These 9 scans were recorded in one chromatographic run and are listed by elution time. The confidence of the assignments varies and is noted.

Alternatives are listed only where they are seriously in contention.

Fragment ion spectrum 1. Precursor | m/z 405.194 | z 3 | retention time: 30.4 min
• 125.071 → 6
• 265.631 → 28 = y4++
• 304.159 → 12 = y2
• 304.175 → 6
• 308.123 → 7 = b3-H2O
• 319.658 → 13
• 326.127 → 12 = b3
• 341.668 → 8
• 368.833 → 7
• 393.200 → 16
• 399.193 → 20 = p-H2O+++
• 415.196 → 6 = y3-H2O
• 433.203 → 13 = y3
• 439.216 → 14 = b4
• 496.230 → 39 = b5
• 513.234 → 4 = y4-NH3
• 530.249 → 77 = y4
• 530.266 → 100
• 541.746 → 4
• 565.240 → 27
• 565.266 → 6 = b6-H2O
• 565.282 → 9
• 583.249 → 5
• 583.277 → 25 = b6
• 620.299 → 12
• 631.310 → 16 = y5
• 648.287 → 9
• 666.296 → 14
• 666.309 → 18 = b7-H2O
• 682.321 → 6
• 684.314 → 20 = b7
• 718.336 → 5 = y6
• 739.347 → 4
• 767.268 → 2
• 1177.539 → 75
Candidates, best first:
  HGMLGSTPEER (tentative)
  HGMIGSTPEER (tentative)

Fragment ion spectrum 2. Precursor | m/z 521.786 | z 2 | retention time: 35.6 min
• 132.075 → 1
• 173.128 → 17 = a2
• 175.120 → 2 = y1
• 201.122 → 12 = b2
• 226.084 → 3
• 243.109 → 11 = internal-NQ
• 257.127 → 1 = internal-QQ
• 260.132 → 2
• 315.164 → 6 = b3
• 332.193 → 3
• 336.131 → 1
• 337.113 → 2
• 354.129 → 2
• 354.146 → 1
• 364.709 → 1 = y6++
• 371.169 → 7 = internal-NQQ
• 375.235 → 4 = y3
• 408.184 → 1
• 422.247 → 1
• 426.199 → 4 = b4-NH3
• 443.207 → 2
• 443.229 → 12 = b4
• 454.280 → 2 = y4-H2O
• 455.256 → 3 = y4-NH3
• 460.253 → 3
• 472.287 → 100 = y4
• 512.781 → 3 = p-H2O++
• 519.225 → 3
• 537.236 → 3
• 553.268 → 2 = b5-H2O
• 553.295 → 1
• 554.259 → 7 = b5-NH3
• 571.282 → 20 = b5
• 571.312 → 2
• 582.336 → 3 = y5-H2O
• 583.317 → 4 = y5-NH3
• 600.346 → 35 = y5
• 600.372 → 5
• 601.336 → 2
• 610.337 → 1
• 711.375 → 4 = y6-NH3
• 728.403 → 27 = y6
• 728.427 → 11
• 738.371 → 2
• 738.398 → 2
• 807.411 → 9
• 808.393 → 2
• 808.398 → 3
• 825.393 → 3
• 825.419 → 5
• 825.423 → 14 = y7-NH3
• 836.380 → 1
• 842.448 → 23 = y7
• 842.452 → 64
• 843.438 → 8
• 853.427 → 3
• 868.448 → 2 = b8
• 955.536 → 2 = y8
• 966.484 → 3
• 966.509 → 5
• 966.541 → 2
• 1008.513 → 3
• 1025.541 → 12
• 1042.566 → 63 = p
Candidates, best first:
  SLNQQPSLR (confident)
Bonds covered: 7 of 8; Residues the ladder does not order: S7-L8

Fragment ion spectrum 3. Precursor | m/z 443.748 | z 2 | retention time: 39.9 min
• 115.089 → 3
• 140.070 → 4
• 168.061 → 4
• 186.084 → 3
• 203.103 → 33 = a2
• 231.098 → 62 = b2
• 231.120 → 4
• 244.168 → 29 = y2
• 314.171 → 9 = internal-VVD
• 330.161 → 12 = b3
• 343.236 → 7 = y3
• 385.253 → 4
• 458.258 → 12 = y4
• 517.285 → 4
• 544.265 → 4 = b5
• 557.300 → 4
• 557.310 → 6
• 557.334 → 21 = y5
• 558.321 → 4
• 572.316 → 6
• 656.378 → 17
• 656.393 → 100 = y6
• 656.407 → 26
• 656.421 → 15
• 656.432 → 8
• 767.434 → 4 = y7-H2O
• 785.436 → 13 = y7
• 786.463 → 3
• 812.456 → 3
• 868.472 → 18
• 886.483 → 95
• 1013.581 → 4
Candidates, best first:
  TEVVDVPK (confident)
Bonds covered: 6 of 7; Residues the ladder does not order: P7-K8

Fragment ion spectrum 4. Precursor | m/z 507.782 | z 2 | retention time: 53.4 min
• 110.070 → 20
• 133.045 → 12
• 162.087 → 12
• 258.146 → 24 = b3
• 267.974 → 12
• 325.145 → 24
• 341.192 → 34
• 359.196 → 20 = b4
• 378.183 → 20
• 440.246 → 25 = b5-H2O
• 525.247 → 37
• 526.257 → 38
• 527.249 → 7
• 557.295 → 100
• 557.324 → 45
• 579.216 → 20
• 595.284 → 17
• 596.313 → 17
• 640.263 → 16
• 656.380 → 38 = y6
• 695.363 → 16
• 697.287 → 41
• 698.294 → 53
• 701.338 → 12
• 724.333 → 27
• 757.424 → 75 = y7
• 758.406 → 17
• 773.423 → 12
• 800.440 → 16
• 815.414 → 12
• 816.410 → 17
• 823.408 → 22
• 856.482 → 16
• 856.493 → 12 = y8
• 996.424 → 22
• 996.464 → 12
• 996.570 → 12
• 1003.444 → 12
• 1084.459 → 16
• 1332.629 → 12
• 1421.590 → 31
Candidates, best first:
  SAVTVPDGLR (fairly confident)
Bonds covered: 3 of 9; Residues the ladder does not order: S1-A2, V5-R10

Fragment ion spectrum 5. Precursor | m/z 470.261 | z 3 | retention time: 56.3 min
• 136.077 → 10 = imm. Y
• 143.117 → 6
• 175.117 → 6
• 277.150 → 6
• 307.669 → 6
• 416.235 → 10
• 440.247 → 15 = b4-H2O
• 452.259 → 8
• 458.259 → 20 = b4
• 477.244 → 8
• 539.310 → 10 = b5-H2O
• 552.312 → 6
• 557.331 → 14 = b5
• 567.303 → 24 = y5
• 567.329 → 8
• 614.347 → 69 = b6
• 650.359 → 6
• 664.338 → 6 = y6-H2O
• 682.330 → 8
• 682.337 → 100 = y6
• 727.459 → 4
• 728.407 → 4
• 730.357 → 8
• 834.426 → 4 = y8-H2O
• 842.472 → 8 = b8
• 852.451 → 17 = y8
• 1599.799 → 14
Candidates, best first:
  KEVTVGIDGSLYK (fairly confident)
Bonds covered: 5 of 12; Residues the ladder does not order: K1-T4, G9-K13

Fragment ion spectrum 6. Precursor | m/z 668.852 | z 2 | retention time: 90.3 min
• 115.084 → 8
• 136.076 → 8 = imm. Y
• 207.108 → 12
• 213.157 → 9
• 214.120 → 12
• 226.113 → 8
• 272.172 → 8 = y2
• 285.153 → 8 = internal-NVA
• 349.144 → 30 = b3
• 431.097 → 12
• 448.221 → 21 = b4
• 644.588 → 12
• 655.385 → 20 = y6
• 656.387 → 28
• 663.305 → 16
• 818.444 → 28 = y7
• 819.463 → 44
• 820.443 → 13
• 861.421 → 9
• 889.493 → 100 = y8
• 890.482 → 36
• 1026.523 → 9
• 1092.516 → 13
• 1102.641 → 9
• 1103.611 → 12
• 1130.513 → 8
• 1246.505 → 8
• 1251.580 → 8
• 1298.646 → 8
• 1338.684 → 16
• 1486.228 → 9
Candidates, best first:
  SFNVAYGLNVPR (fairly confident)
Bonds covered: 5 of 11; Residues the ladder does not order: S1-N3, G7-V10, P11-R12

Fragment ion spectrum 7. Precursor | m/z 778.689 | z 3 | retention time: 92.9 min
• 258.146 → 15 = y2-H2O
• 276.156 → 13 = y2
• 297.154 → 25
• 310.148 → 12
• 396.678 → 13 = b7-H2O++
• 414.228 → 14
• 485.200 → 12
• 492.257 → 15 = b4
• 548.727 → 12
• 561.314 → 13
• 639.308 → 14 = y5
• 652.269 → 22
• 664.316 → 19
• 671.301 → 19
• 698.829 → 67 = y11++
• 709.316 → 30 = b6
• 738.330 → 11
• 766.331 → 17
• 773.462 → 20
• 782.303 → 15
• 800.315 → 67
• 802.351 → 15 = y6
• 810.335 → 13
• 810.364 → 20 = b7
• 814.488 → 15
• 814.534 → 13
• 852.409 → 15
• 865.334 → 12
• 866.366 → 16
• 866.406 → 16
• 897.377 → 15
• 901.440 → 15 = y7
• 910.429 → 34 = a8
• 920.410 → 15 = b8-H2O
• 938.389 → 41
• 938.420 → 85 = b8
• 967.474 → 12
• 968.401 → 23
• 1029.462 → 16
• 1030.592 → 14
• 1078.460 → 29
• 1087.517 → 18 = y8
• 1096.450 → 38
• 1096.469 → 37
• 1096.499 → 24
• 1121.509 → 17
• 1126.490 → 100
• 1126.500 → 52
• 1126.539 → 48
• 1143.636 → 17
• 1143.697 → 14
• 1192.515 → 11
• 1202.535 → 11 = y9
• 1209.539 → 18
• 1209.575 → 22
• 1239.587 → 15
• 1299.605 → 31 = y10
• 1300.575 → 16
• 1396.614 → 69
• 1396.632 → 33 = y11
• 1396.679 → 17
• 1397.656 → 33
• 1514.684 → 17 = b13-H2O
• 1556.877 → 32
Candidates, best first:
  RYTAC(cam)GTQPPDWVYFTDEK (confident)
Bonds covered: 11 of 18; Residues the ladder does not order: R1-A4, C5-G6, F15-D17, E18-K19

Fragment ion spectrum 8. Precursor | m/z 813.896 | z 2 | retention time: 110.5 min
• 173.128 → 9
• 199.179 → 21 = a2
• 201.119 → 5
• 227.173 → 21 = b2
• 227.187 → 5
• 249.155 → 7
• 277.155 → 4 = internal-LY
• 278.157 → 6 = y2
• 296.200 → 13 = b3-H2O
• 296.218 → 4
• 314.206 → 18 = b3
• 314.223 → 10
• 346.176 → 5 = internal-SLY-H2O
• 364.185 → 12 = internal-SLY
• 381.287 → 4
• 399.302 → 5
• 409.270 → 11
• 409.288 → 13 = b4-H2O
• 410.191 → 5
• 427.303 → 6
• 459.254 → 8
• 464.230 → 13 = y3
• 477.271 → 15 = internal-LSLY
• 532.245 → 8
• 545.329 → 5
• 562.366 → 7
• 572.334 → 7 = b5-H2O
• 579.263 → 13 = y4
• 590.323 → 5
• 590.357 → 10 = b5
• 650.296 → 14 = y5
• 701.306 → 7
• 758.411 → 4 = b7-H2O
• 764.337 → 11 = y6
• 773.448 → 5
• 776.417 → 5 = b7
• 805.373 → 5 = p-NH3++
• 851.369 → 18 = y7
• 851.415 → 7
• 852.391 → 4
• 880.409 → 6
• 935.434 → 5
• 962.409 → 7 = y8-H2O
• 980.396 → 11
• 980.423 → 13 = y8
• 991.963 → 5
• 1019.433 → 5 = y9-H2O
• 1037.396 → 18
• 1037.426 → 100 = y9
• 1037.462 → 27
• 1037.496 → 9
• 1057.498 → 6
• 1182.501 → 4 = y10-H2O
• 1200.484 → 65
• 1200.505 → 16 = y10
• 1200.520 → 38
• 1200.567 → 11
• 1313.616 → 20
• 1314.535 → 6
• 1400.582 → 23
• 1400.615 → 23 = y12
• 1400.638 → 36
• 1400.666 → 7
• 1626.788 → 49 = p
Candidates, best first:
  LLSLYGESNADWMK (confident)
Bonds covered: 11 of 13; Residues the ladder does not order: M13-K14

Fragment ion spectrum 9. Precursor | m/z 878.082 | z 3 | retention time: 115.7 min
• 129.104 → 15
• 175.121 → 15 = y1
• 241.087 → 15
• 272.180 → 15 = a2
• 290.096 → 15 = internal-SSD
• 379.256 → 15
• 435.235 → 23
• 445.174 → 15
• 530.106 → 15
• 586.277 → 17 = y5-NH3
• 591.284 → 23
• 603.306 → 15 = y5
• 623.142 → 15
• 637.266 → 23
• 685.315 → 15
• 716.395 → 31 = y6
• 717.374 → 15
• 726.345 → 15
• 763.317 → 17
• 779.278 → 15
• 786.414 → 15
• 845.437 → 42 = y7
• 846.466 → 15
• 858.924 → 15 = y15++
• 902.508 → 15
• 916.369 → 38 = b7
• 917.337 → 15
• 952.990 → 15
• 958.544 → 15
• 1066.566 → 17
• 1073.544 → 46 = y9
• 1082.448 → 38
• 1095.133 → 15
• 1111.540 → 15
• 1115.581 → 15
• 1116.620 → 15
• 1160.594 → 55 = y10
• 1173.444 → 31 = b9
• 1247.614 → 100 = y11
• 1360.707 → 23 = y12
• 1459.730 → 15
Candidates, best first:
  WIDEEQDPC(cam)VLSSDLELEEAVR (fairly confident)
Bonds covered: 10 of 21; Residues the ladder does not order: W1-D7, P8-C9, D14-L15, E18-V21

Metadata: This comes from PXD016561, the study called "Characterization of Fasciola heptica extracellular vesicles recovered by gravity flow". The sample derives from Fasciola hepatica. The sample: material: extracellular vesicles from excretory-secretory products; time: adult stage, 5 h culture; extract: gravity flow dialysis isolation. The peptides result from digestion with trypsin.